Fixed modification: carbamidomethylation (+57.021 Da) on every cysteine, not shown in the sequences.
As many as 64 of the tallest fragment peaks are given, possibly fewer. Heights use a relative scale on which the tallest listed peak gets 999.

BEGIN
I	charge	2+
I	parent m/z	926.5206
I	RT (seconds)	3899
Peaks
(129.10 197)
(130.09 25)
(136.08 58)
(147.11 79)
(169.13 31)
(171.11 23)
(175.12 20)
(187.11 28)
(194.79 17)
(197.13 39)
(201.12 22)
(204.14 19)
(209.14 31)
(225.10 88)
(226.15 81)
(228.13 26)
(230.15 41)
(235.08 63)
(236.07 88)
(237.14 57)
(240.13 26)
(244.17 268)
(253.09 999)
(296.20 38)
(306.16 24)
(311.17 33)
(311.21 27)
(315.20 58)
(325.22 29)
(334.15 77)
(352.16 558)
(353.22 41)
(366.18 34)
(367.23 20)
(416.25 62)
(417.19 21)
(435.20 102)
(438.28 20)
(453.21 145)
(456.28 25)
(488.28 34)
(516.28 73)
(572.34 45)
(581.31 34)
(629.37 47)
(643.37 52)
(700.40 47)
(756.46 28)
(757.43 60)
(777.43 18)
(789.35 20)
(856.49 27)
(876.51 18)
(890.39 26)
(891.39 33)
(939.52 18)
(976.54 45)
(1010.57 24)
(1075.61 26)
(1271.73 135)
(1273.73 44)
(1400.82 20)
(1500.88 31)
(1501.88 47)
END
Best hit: DHVTKPVVGYIAGVTAPK
Confidence in the match: almost certain
Alternatives: none in contention
Elemental formula: C85H138N22O24; Monoisotopic mass: 1851.0254 Da; Error: +0.7 ppm; Matched intensity: 83%; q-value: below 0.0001; Protein: Succinate--CoA ligase [ADP-forming] subunit alpha (sucD, B4ESR2); Protein positions: 224-241
Ions assigned:
y1+ +K: 147.11
y2+ +P: 244.17
y3+ +A: 315.20
y4+ +T: 416.25
y6+ +GV: 572.34
y7+ +A: 643.37
y8+ +I: 756.46
y10+ +GY: 976.54
y11+ +V: 1075.61
y13+ +PV: 1271.73
y15+ +TK: 1500.88
b2+ +DH: 253.09
b3+ +V: 352.16
b4+ +T: 453.21
b5+ +K: 581.31
b7+ +PV: 777.43
y1-H2O+: 129.10
y1-NH3+: 130.09
y2-H2O+: 226.15
b2-H2O+: 235.08
b3-H2O+: 334.15
b4-H2O+: 435.20
a2+: 225.10
int. PV-CO: 169.13
int. PV: 197.13
int. VT: 201.12
int. HV-CO: 209.14
int. AGV: 228.13
int. TK: 230.15
int. HV: 237.14
int. PVV: 296.20
int. KPV: 325.22
int. PVVG: 353.22
int. PVVGY: 516.28
int. PVVGYI: 629.37
imm Y: 136.08
y15+ isotope: 1501.88

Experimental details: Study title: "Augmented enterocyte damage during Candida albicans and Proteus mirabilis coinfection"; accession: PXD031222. The study's record names Candida albicans and Proteus mirabilis HI4320. Enzymatic digestion was performed using trypsin. Recorded on Q Exactive HF.